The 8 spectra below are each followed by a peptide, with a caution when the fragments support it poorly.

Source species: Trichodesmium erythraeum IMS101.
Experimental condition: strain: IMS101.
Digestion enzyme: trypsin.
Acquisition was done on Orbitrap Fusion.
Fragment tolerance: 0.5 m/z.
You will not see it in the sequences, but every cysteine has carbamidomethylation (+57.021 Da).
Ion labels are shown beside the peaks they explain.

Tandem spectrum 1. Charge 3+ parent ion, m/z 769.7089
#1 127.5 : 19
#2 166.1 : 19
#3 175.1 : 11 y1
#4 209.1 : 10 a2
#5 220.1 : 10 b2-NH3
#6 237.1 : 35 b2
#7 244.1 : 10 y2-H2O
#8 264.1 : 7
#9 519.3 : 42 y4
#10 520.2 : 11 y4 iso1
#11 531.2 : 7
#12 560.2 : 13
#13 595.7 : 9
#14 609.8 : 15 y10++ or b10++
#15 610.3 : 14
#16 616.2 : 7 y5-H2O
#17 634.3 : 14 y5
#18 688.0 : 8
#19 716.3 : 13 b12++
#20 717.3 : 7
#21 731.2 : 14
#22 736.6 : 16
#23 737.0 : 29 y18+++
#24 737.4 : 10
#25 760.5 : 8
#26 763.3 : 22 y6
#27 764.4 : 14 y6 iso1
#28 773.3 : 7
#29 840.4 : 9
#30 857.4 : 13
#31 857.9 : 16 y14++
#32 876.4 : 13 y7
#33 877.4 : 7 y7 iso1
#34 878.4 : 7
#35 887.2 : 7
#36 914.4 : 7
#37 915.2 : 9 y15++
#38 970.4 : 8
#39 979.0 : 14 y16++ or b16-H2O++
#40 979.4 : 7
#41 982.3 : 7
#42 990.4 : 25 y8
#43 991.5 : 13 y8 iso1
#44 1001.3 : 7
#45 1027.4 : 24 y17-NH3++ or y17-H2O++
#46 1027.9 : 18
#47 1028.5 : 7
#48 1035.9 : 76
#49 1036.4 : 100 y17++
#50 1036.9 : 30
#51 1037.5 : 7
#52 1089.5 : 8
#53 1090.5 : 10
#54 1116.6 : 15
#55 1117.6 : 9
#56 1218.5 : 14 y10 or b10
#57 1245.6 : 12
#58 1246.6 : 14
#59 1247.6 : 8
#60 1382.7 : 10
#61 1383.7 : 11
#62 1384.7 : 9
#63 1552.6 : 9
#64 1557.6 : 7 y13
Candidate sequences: {"VHNQDRPLEEVNLEDWASR": 0.99}
Modifications: none
Mass error: +0.4 ppm
Share of listed intensity explained: 50%

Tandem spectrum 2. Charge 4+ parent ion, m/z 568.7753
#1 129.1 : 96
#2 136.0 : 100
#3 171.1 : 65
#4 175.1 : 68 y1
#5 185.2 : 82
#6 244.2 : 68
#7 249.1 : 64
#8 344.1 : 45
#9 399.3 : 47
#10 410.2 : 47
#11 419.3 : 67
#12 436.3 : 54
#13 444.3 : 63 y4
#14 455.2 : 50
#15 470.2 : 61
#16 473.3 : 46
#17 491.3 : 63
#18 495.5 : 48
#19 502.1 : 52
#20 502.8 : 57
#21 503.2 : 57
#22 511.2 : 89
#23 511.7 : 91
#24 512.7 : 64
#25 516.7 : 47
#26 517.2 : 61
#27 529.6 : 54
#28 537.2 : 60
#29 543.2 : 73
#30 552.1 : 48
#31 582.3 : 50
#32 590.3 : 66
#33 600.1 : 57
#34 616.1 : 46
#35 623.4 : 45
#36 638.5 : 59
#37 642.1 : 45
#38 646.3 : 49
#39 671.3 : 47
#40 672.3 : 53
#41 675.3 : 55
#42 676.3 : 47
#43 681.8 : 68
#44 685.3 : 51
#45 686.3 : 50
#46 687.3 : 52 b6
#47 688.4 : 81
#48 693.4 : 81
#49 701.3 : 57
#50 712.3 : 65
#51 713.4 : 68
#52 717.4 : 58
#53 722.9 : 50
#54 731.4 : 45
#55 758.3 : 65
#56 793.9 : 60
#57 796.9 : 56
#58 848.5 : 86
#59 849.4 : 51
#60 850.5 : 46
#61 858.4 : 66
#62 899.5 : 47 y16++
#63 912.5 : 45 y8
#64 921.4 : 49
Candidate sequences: {"TEPM(+15.99)VINMGPHHPSM(+15.99)HGVLR": 0.60, "TEPM(+15.99)VINM(+15.99)GPHHPSMHGVLR": 0.15, "TEPMVINM(+15.99)GPHHPSM(+15.99)HGVLR": 0.10}
The site of the modification is ambiguous.

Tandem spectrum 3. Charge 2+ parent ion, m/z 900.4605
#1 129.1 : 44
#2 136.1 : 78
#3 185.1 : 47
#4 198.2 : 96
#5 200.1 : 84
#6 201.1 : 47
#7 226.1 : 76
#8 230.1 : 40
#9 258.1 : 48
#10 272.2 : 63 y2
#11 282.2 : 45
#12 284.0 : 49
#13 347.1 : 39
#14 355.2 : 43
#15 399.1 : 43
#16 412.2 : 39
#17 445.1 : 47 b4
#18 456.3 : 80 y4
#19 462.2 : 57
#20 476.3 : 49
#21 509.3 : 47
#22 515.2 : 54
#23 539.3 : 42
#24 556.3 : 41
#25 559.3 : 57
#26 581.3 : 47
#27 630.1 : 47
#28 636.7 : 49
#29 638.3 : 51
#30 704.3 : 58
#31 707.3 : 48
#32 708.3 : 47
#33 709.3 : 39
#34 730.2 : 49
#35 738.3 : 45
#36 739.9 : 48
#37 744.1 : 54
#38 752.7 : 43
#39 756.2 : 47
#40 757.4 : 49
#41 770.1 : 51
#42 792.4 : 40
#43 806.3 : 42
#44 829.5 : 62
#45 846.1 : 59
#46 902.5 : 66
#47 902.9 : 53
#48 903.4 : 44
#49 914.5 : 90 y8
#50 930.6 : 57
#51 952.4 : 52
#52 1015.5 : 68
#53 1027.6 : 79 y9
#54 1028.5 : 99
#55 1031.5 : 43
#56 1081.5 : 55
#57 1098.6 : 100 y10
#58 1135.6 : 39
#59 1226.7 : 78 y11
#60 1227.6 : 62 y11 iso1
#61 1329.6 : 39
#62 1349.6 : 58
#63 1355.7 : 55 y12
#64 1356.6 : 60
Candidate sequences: {"SQTQEQAISELEALPR": 0.99}
Modifications: none
Mass error: +0.2 ppm
Share of listed intensity explained: 19%

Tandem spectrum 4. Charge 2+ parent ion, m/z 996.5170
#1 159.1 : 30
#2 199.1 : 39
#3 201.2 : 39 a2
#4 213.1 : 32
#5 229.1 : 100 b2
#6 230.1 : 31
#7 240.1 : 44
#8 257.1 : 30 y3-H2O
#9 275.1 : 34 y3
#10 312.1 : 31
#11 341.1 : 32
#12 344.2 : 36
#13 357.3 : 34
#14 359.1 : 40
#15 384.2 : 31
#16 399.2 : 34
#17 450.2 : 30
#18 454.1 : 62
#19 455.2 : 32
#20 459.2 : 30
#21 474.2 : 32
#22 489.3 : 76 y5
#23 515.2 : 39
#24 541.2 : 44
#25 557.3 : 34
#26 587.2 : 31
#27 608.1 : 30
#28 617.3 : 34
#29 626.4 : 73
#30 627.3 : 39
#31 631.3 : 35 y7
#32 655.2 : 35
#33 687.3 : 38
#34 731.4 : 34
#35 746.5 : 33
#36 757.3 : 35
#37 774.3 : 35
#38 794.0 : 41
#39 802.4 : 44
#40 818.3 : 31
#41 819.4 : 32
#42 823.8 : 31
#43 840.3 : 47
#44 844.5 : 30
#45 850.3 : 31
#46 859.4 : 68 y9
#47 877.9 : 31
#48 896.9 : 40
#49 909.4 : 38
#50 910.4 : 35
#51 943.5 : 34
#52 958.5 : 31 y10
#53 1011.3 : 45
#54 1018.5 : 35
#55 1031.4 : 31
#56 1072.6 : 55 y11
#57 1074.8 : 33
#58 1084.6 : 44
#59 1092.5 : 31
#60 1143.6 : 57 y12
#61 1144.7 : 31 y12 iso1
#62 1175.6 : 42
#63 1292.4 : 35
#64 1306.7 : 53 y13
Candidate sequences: {"VEVEQTYANVIDAATLGAK": 0.99}
Modifications: none
Mass error: -0.8 ppm
Share of listed intensity explained: 24%

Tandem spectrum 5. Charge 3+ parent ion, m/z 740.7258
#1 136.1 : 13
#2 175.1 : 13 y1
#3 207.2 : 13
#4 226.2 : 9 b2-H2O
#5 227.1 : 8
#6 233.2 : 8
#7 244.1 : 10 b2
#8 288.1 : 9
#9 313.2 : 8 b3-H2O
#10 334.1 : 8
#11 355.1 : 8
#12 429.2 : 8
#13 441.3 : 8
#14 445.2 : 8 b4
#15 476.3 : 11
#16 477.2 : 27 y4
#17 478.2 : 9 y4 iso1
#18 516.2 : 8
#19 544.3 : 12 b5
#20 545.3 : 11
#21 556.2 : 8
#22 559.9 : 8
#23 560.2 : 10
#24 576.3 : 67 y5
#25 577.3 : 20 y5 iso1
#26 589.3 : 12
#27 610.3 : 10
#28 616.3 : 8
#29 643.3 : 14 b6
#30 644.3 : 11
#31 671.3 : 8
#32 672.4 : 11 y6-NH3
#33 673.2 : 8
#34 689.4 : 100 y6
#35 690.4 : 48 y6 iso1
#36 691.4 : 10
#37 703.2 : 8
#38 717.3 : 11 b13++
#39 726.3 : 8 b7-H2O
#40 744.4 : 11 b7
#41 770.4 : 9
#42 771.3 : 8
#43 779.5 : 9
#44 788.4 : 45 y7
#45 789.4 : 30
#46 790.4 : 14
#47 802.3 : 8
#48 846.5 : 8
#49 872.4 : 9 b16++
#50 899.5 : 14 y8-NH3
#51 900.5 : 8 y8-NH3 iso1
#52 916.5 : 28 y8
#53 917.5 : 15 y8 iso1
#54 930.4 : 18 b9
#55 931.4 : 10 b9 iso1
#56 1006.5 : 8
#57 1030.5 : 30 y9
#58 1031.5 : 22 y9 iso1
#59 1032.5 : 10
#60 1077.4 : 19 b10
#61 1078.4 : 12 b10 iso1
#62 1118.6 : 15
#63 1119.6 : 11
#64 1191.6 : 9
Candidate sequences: {"DKSNVVTGEFLNQVIVNTSR": 0.99}
Modifications: none
Mass error: +0.4 ppm
Share of listed intensity explained: 64%

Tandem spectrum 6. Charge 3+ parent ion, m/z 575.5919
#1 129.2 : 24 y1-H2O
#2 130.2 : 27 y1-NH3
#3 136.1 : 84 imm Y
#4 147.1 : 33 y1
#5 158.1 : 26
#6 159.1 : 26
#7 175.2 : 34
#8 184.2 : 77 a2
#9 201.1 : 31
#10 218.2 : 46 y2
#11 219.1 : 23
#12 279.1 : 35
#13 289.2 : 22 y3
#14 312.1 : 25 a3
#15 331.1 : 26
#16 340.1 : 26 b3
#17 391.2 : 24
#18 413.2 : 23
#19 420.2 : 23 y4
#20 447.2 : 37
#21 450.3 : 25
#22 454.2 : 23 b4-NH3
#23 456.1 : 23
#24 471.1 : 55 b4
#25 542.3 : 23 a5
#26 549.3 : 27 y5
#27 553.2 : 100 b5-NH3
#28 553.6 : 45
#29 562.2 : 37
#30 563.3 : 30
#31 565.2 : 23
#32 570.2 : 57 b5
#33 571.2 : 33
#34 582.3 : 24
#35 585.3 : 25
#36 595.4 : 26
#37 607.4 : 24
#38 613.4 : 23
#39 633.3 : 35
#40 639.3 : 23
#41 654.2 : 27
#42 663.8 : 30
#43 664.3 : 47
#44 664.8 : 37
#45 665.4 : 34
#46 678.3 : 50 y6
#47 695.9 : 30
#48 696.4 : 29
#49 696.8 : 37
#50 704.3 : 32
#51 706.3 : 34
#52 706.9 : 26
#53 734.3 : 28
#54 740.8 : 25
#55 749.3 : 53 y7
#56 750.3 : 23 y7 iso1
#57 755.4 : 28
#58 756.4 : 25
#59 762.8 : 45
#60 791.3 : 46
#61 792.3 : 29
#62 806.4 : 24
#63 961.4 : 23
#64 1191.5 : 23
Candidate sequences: {"NPQMVYDQAEEMAAK": 0.99}
Modifications: none
Mass error: -0.4 ppm
Share of listed intensity explained: 37%

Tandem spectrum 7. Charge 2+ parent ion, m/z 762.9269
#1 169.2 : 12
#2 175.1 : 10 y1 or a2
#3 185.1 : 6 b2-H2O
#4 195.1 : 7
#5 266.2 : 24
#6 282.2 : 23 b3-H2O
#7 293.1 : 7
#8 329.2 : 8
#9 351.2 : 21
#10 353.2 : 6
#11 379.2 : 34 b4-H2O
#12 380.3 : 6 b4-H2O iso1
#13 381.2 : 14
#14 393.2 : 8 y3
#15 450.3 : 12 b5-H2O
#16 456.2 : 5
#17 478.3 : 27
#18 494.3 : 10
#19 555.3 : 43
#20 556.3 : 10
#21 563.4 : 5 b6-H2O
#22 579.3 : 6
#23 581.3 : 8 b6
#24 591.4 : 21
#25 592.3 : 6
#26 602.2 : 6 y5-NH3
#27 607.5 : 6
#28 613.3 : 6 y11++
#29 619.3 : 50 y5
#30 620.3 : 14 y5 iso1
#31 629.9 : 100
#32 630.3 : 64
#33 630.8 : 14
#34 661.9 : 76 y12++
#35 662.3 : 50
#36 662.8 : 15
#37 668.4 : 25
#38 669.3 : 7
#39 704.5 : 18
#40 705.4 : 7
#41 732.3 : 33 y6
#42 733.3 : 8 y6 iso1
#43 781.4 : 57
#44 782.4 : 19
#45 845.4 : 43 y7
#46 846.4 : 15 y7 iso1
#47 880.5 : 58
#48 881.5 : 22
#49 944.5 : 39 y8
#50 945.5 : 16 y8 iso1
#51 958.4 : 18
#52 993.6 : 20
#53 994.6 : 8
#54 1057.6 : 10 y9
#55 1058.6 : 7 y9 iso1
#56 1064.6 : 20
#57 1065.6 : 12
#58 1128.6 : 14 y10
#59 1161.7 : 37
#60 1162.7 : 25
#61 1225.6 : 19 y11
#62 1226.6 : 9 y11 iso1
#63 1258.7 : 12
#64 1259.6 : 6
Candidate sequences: {"TTPPAIVLLPEAM(+15.99)R": 0.99}
Modifications: oxidation on M13
Mass error: +0.7 ppm
Share of listed intensity explained: 36%

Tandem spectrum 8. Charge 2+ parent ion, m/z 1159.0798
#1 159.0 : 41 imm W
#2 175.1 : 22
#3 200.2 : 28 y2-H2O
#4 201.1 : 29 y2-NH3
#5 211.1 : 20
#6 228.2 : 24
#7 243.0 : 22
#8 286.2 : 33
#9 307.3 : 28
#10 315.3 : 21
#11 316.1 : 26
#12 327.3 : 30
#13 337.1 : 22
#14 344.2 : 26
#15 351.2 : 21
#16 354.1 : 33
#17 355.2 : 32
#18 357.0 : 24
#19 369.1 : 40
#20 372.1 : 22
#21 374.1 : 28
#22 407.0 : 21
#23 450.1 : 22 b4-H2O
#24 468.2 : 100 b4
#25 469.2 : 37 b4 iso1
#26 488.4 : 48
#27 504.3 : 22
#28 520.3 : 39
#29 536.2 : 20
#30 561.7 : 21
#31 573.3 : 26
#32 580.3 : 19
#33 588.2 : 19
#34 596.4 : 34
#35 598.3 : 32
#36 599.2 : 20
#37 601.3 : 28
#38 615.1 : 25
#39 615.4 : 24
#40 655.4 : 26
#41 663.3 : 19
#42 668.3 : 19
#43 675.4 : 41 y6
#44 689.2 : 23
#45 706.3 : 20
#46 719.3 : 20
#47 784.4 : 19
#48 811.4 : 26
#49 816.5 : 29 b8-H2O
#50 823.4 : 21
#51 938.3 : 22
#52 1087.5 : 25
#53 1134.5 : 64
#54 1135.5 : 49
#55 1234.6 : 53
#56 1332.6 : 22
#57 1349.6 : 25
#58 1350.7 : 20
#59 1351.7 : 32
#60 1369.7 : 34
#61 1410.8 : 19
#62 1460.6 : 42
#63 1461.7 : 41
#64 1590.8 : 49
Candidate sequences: {"(-17.03)-QAVWVPGLGSAIAYMDTQDIAK": 0.55}